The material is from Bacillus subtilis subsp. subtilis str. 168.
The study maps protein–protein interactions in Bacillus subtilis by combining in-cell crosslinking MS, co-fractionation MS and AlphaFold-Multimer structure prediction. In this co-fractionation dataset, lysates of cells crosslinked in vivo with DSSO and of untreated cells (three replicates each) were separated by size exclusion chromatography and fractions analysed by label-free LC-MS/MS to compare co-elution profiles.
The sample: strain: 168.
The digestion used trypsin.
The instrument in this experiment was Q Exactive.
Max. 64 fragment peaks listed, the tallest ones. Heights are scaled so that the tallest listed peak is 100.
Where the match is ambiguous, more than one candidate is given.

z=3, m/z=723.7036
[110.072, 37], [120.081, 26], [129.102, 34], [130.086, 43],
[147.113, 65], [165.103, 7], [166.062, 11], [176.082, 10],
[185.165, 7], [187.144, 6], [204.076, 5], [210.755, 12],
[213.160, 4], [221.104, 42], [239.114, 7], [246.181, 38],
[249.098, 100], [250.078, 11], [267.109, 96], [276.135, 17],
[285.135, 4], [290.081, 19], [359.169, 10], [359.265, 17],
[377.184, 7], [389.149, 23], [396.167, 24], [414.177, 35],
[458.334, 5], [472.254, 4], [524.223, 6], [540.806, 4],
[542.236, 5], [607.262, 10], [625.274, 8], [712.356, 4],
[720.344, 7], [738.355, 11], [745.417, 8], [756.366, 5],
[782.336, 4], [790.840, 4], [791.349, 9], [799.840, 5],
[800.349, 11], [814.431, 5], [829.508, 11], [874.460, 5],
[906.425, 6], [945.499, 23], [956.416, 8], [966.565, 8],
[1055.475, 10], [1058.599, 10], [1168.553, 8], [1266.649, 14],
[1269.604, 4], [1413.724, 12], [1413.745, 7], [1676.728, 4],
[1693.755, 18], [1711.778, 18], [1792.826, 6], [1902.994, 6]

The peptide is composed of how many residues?
A total of 18 residues.

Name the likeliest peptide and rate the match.
EHFQTIFGENHEELVLVK (almost certain)

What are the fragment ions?
110.072 imm H, 120.081 imm F, 129.102 y1-H2O, 130.086 y1-NH3, 147.113 y1, 185.165 internal-LV-CO, 213.160 internal-LV, 239.114 a2, 246.181 y2, 249.098 b2-H2O, 267.109 b2, 276.135 internal-FQ, 285.135 internal-HF, 359.169 internal-FQT-H2O, 359.265 y3, 377.184 internal-FQT, 396.167 b3-H2O, 414.177 b3, 458.334 y4, 524.223 b4-H2O, 540.806 y9++, 542.236 b4, 625.274 b5-H2O, 738.355 b6-H2O, 756.366 b6, 790.840 b13-H2O++, 799.840 b13++, 814.431 y14++, 829.508 y7, 966.565 y8, 1413.745 y12, 1693.755 b14-H2O, 1711.778 b14, 1792.826 b15-H2O, 1902.994 y16

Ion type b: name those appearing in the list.
b2, b3, b4, b6, b13 and b14.

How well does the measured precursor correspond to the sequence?
Theoretical m/z 723.7040; mass error -0.6 ppm.